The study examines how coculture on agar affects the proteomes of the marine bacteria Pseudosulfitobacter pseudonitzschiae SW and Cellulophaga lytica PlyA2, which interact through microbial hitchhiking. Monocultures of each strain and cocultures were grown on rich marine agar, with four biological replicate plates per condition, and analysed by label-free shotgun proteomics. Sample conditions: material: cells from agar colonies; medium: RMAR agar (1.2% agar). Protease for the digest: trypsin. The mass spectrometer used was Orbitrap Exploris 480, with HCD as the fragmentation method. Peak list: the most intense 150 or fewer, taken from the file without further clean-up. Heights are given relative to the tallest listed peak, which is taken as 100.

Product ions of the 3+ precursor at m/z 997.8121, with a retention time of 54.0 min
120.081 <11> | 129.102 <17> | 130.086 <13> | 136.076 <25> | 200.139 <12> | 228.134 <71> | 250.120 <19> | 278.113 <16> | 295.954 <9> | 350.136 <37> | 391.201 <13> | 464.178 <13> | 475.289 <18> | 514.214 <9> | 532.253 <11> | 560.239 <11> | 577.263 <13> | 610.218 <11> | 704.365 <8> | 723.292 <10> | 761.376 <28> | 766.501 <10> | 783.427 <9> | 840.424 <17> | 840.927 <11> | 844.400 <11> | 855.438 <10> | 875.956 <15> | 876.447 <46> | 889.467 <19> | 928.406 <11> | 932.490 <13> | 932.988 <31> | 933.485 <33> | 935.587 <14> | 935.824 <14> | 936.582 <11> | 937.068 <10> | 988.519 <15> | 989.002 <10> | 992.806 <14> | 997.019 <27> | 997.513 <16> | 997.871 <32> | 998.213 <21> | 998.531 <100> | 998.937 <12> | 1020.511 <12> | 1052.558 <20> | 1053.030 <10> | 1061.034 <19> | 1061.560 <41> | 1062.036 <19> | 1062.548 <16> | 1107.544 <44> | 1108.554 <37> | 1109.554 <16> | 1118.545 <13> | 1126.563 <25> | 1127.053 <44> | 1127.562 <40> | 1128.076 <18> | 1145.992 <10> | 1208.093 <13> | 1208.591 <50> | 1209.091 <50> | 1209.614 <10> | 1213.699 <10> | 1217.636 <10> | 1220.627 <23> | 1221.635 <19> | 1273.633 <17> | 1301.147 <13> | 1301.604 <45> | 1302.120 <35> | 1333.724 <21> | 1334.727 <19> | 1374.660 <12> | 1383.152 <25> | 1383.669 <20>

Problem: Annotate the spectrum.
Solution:
475.289	y4
704.365	y6 +ND
761.376	y7 +G
889.467	y8 +K
1020.511	y9 +M
1107.544	y10 +S
1220.627	y11 +I
1333.724	y12 +L
840.424	y15^2+ +NTM
875.956	y16^2+ +A
932.490	y17^2+ +L
1061.034	y19^2+ +EQ
1126.563	y20^2+ +M
1208.093	y21^2+ +Y
1301.147	y23^2+ +GE
228.134	b2 +IN
391.201	b3 +Y
577.263	b5 +GE
129.102	y1-H2O
130.086	y1-NH3
560.239	b5-NH3
723.292	b6-NH3
200.139	a2
350.136	internal-YGE
464.178	internal-NYGE
136.076	imm. Y
840.927	y15^2+ iso1
1108.554	y10 iso1
1109.554	y10 iso2
1221.635	y11 iso1
1334.727	y12 iso1

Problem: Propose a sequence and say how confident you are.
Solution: INYGEYMEQLANTMLISMKGNDTNIK
Assignment confidence: confident

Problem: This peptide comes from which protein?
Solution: histidine kinase (Celly_3115, F0RDX7, Cellulophaga lytica), residues 379 to 404.

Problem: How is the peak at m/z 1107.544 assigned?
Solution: The peak at m/z 1107.544 is assigned to y10, which represents the last 10 residues (SMKGNDTNIK), charge 1+.